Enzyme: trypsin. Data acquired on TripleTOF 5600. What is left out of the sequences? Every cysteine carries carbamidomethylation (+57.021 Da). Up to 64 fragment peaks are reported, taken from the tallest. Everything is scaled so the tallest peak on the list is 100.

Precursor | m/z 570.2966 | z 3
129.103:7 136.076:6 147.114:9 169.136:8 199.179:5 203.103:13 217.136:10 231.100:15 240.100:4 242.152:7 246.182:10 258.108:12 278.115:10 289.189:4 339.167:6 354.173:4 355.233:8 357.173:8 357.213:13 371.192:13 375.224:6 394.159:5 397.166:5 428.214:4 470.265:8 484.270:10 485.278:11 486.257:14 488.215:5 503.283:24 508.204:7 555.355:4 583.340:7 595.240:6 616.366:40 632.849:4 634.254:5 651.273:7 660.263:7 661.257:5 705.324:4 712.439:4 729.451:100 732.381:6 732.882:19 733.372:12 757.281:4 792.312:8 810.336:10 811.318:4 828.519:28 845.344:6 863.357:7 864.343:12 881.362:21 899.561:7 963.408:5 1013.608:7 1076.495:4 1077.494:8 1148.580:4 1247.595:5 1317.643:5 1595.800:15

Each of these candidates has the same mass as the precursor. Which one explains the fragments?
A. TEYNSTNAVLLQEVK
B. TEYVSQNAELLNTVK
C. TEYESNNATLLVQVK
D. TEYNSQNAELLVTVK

Option A. How many b and y ions match? 15 for A, 4 for B, 4 for C and 6 for D.

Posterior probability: 99%
Annotated peaks: 147.114 y1 | 246.182 y2 | 375.224 y3 | 503.283 y4 | 616.366 y5 | 729.451 y6 | 828.519 y7 | 899.561 y8 | 1013.608 y9 | 231.100 b2 | 394.159 b3 | 508.204 b4 | 595.240 b5 | 810.336 b7 | 881.362 b8 | 129.103 y1-H2O | 357.213 y3-H2O | 485.278 y4-H2O | 486.257 y4-NH3 | 792.312 b7-H2O | 863.357 b8-H2O | 864.343 b8-NH3 | 963.408 b9-NH3 | 1076.495 b10-NH3 | 1317.643 b12-NH3 | 203.103 a2 | 240.100 internal QE-H2O | 242.152 internal LQ | 258.108 internal QE | 278.115 internal YN | 355.233 internal LLQ | 371.192 internal LQE | 470.265 internal LQEV | 136.076 immonium Y